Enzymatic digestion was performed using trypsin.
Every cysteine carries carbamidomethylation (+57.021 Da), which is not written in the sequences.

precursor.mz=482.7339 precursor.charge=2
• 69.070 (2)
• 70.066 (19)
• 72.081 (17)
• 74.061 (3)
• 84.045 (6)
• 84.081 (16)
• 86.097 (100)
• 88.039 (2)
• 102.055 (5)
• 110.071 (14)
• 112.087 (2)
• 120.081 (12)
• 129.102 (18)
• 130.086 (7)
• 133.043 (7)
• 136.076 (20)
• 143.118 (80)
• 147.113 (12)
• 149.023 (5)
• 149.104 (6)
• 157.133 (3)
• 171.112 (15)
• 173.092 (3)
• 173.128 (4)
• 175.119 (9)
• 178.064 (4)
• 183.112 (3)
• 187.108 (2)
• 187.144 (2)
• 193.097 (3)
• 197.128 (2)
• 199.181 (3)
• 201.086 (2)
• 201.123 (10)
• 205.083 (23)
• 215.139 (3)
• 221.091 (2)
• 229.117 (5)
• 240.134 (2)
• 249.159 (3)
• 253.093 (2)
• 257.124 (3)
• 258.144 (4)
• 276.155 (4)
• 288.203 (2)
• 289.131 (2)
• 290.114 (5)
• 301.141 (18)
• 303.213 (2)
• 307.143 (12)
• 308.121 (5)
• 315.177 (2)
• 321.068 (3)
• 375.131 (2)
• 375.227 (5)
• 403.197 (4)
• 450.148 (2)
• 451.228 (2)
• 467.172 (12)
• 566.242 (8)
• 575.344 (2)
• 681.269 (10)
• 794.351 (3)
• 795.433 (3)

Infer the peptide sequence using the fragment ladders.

The precursor has m/z 482.7339 and charge 2+, which gives a neutral mass of 963.453 Da.

y ladder, starting at 19.018 for water plus a proton, read from the C-terminus:
y1 147.113: +128.095 = K
y2 307.143: +160.030 = C(+57.02)
y3 467.172: +160.029 = C(+57.02)
y4 566.242: +99.070 = V
y5 681.269: +115.027 = D
y6 794.351: +113.082 = L/I
How far from the last y ion to MH+? 170.11 = a gap consistent with A + V, or G + L/I

Result: <gap 170.11>LDVCCK, incomplete where a mass is shown. Leu and Ile weigh the same, so both are written L.

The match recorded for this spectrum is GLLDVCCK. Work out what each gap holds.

170.11 = GL (calculated 170.106)
Peptide mass: 963.452 Da (calculated).

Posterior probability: 0.99
What each peak is:
72.08 → immonium V
84.08 → immonium K-NH3
86.10 → immonium L/I
88.04 → immonium D
129.10 → y(1)-H2O
130.09 → y(1)-NH3
133.04 → immonium C(cam)
143.12 → a(2)
147.11 → y(1)
171.11 → b(2)
201.12 → int LD-CO
229.12 → int LD
289.13 → y(2)-H2O
290.11 → y(2)-NH3
307.14 → y(2)
321.07 → int CC
375.13 → int DVC
450.15 → y(3)-NH3
467.17 → y(3)
566.24 → y(4)
681.27 → y(5)
794.35 → y(6)